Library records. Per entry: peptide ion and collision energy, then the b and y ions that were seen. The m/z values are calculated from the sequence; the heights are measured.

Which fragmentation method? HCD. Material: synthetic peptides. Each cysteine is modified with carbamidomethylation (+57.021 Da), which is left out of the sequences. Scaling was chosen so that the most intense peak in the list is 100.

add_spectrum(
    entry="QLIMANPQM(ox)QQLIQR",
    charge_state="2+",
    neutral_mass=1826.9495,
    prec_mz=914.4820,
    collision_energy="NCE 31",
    peakList={175.119: (41, "y1"), 242.150: (100, "b2"), 303.178: (42, "y2"), 355.234: (68, "b3"), 416.262: (33, "y3"), 466.753: (6, "y7(2+)"), 486.274: (7, "b4"), 529.346: (20, "y4"), 530.782: (4, "y8(2+)"), 557.312: (9, "b5"), 579.308: (28, "y9(2+)"), 657.404: (16, "y5"), 671.354: (12, "b6"), 737.369: (1, "y12(2+)"), 785.463: (12, "y6"), 932.498: (12, "y7"), 1060.557: (3, "y8"), 1157.609: (73, "y9"), 1271.652: (27, "y10"), 1342.690: (16, "y11"), 1412.703: (1, "b12"), 1473.730: (19, "y12"), 1586.814: (8, "y13")}
)

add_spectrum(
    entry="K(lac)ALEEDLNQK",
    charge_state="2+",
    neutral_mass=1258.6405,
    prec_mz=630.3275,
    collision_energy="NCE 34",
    peakList={147.113: (100, "y1"), 272.160: (73, "b2"), 275.171: (16, "y2"), 385.245: (51, "b3"), 389.214: (41, "y3"), 436.224: (13, "b7(2+)"), 502.298: (27, "y4"), 514.287: (16, "b4"), 617.325: (22, "y5"), 746.368: (26, "y6"), 875.411: (53, "y7"), 985.484: (21, "b8"), 988.495: (76, "y8"), 1059.532: (41, "y9")}
)

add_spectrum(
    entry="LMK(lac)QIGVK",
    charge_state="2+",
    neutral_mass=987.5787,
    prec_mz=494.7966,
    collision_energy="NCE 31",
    peakList={147.113: (67, "y1"), 245.132: (17, "b2"), 246.181: (5, "y2"), 303.203: (28, "y3"), 372.734: (6, "y6(2+)"), 416.287: (23, "y4"), 438.255: (42, "y7(2+)"), 445.248: (10, "b3"), 544.345: (24, "y5"), 573.307: (8, "b4"), 686.391: (1, "b5"), 744.461: (100, "y6"), 875.502: (43, "y7")}
)

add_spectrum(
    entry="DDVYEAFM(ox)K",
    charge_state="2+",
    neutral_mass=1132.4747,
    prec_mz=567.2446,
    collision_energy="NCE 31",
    peakList={147.113: (27, "y1"), 231.061: (93, "b2"), 294.148: (26, "y2"), 321.152: (34, "y5(2+)"), 330.130: (42, "b3"), 402.683: (3, "y6(2+)"), 441.217: (22, "y3"), 452.218: (1, "y7(2+)"), 493.193: (8, "b4"), 512.254: (46, "y4"), 641.296: (45, "y5"), 804.360: (100, "y6"), 903.428: (11, "y7")}
)

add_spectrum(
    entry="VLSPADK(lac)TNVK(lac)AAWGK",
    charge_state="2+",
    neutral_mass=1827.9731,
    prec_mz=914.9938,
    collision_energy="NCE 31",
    peakList={147.113: (16, "y1"), 204.134: (100, "y2"), 213.160: (11, "b2"), 300.192: (2, "b3"), 390.214: (76, "y3"), 397.245: (2, "b4"), 461.251: (44, "y4"), 532.288: (62, "y5"), 732.404: (40, "y6"), 765.402: (1, "y13(2+)"), 783.425: (1, "b7"), 813.430: (3, "b14(2+)"), 831.472: (13, "y7"), 945.515: (14, "y8"), 1432.743: (1, "y12"), 1529.796: (1, "y13")}
)

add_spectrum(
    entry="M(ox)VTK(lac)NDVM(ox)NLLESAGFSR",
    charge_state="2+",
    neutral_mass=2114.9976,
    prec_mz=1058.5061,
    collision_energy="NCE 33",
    peakList={175.119: (44, "y1"), 247.111: (63, "b2"), 262.151: (25, "y2"), 348.159: (47, "b3"), 409.219: (12, "y3"), 466.241: (47, "y4"), 537.278: (36, "y5"), 624.310: (100, "y6"), 662.318: (7, "b5"), 753.353: (87, "y7"), 777.345: (9, "b6"), 866.437: (99, "y8"), 876.413: (10, "b7"), 979.521: (31, "y9"), 1093.564: (62, "y10"), 1240.599: (46, "y11"), 1339.667: (19, "y12"), 1454.694: (18, "y13"), 1568.737: (34, "y14")}
)

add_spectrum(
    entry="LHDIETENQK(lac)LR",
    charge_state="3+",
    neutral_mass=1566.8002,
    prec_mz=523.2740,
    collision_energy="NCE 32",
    peakList={175.119: (100, "y1"), 240.134: (2, "b4(2+)"), 244.663: (8, "y3(2+)"), 251.150: (28, "b2"), 288.203: (91, "y2"), 308.692: (7, "y4(2+)"), 365.714: (1, "y5(2+)"), 366.177: (39, "b3"), 476.722: (1, "b8(2+)"), 488.319: (55, "y3"), 540.751: (1, "b9(2+)"), 608.304: (45, "b5"), 616.378: (29, "y4"), 709.352: (13, "b6"), 727.865: (3, "y11(2+)"), 730.421: (47, "y5"), 838.394: (14, "b7"), 859.463: (6, "y6"), 952.437: (2, "b8")}
)

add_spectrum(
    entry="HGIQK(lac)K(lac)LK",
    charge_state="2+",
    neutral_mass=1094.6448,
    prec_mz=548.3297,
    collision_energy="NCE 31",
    peakList={147.113: (61, "y1"), 195.088: (78, "b2"), 260.197: (30, "y2"), 308.172: (28, "b3"), 418.735: (10, "b6(2+)"), 436.230: (12, "b4"), 460.313: (33, "y3"), 475.277: (7, "b7(2+)"), 479.800: (2, "y7(2+)"), 636.346: (15, "b5"), 660.429: (14, "y4"), 788.488: (22, "y5"), 836.462: (46, "b6"), 901.572: (33, "y6"), 949.547: (27, "b7"), 958.593: (100, "y7")}
)